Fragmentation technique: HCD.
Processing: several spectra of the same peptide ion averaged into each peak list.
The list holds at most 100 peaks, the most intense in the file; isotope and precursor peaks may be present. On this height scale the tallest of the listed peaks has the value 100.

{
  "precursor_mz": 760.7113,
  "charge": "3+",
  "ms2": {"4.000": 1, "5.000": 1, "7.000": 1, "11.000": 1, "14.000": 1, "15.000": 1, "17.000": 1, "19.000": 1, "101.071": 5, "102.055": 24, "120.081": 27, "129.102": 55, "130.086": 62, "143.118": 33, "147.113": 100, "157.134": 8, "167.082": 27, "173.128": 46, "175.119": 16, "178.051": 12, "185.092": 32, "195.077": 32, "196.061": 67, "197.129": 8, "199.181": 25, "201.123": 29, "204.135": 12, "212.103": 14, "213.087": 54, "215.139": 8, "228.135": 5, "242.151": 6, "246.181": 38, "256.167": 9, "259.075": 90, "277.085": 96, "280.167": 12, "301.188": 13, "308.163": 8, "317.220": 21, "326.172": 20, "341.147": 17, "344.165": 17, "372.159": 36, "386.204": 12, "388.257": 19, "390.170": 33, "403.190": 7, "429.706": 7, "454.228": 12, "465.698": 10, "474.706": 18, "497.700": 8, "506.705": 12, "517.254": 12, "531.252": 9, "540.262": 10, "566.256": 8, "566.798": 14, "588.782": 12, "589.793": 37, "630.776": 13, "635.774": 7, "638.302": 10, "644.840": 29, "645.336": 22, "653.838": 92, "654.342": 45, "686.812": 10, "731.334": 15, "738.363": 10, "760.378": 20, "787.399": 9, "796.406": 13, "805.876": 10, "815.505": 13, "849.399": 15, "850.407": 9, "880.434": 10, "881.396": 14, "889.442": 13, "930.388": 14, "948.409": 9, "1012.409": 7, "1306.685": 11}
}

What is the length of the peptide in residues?
21 residues in total.

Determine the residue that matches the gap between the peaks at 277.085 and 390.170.
With a residue mass of 113.084, leucine or isoleucine (L/I) matches the gap of 113.085.

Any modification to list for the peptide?
Yes, the peptide is modified: oxidation on M2 and a potassium ion in place of a proton on D9.

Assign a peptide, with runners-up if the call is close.
EM[Oxidation]LIADGIDPNELLNSLAAVK with a potassium ion in place of a proton (+37.956 Da); the site is not settled - 99%

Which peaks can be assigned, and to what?
102.055 a1 | 129.102 y1-H2O | 130.086 y1-NH3 | 147.113 y1 | 213.087 b2-CH4SO | 242.151 int AAV | 246.181 y2 | 256.167 int LAA | 259.075 b2-H2O | 277.085 b2 | 317.220 y3 | 326.172 b3-CH4SO | 341.147 int PNE | 372.159 b3-H2O | 386.204 int NSLA | 388.257 y4 | 390.170 b3 | 454.228 int PNEL | 787.399 y15-H2O++ | 796.406 y15++ | 815.505 y8 | 880.434 y17-H2O++ | 889.442 y17++ | 948.409 b9-CH4SO | 1012.409 b9

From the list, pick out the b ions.
b2, b3 and b9.

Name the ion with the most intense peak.
m/z: 147.113 | Ion: y1 | Description: the last residue (K), charge 1+

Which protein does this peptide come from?
DNA-binding protein H-NS (hns, P0ACF8), residues 63 to 83.